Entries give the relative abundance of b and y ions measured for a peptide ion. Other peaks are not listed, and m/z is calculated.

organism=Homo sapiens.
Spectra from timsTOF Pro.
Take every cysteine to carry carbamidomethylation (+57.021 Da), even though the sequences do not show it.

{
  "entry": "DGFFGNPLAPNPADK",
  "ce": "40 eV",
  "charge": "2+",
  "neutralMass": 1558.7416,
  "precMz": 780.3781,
  "msms": [[262.140, 224, "y2"], [320.124, 480, "b3"], [430.230, 412, "y4"], [544.273, 344, "y5"], [638.257, 272, "b6"], [641.325, 815, "y6"], [712.362, 324, "y7"], [735.310, 132, "b7"], [825.446, 224, "y8"], [848.394, 324, "b8"], [919.431, 232, "b9"], [922.499, 999, "y9"], [1036.542, 48, "y10"], [1093.564, 280, "y11"], [1240.632, 220, "y12"]]
}

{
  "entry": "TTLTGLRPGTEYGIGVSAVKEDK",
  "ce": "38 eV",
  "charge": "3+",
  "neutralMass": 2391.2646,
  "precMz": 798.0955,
  "msms": [[388.711, 716, "y7^2+"], [417.234, 342, "b4"], [466.756, 696, "y9^2+"], [519.277, 696, "y4"], [523.298, 806, "y10^2+"], [618.346, 999, "y5"], [633.340, 619, "y12^2+"], [689.383, 554, "y6"], [743.441, 638, "b7"], [776.415, 367, "y7"], [825.423, 702, "y16^2+"], [932.505, 470, "y9"], [988.526, 548, "y19^2+"], [998.563, 335, "b10"], [1001.552, 464, "b20^2+"], [1039.050, 644, "y20^2+"], [1045.589, 226, "y10"], [1095.592, 303, "y21^2+"], [1102.610, 335, "y11"], [1127.605, 490, "b11"], [1146.116, 741, "y22^2+"], [1290.669, 309, "b12"], [1347.690, 567, "b13"]]
}

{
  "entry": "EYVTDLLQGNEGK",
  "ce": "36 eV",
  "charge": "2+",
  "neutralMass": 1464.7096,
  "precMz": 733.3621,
  "msms": [[293.113, 517, "b2"], [392.182, 880, "b3"], [493.229, 635, "b4"], [504.241, 948, "y5"], [608.256, 686, "b5"], [632.300, 474, "y6"], [721.340, 999, "b6"], [745.384, 466, "y7"], [834.424, 593, "b7"], [858.468, 626, "y8"], [973.495, 542, "y9"], [1074.543, 813, "y10"], [1173.611, 863, "y11"]]
}

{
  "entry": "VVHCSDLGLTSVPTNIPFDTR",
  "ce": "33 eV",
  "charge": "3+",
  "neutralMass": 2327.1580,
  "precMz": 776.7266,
  "msms": [[276.167, 652, "y2"], [491.245, 507, "b9^2+"], [530.775, 471, "y9^2+"], [538.262, 52, "y4"], [541.769, 678, "b10^2+"], [634.819, 543, "b12^2+"], [635.315, 642, "y5"], [698.293, 440, "b6"], [748.399, 285, "y6"], [811.377, 285, "b7"], [847.433, 864, "b16^2+"], [862.442, 481, "y7"], [868.398, 761, "b8"], [963.489, 135, "y8"], [981.482, 373, "b9"], [1060.542, 999, "y9"], [1082.530, 378, "b10"], [1169.562, 202, "b11"], [1246.643, 331, "y11"], [1268.630, 197, "b12"]]
}

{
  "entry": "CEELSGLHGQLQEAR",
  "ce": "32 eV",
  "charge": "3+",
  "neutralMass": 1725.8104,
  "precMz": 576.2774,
  "msms": [[375.199, 154, "y3"], [469.744, 999, "y8^2+"], [503.257, 276, "y4"], [526.286, 305, "y9^2+"], [532.207, 243, "b4"], [554.797, 252, "y10^2+"], [598.313, 391, "y11^2+"], [616.341, 190, "y5"], [654.855, 290, "y12^2+"], [676.261, 184, "b6"], [719.376, 305, "y13^2+"], [744.400, 270, "y6"], [783.897, 210, "y14^2+"], [801.421, 380, "y7"], [938.480, 258, "y8"], [1051.564, 157, "y9"], [1108.586, 270, "y10"]]
}

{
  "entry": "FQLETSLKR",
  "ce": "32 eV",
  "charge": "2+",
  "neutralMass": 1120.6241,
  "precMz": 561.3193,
  "msms": [[276.134, 457, "b2"], [416.298, 262, "y3"], [604.378, 400, "y5"], [733.420, 355, "y6"], [846.504, 999, "y7"], [974.563, 386, "y8"]]
}

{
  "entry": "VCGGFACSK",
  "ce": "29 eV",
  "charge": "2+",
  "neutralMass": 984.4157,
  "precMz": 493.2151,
  "msms": [[394.175, 890, "y3"], [465.213, 872, "y4"], [592.255, 581, "b6"], [669.302, 500, "y6"], [726.324, 936, "y7"], [886.355, 999, "y8"]]
}

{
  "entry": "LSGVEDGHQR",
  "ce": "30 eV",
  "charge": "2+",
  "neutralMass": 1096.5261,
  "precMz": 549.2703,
  "msms": [[497.258, 999, "y4"], [612.285, 90, "y5"], [741.327, 410, "y6"], [840.396, 712, "y7"], [897.417, 606, "y8"], [984.449, 590, "y9"]]
}

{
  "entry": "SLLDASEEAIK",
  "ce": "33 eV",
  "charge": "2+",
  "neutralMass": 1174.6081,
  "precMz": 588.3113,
  "msms": [[331.234, 298, "y3"], [429.234, 291, "b4"], [460.277, 373, "y4"], [589.319, 153, "y5"], [676.351, 536, "y6"], [747.388, 175, "y7"], [845.389, 254, "b8"], [862.415, 999, "y8"], [916.426, 116, "b9"], [975.499, 839, "y9"]]
}

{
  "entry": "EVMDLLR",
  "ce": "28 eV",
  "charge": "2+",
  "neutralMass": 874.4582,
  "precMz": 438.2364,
  "msms": [[229.118, 103, "b2"], [288.203, 285, "y2"], [360.159, 299, "b3"], [401.287, 968, "y3"], [516.314, 944, "y4"], [647.354, 999, "y5"], [746.423, 347, "y6"]]
}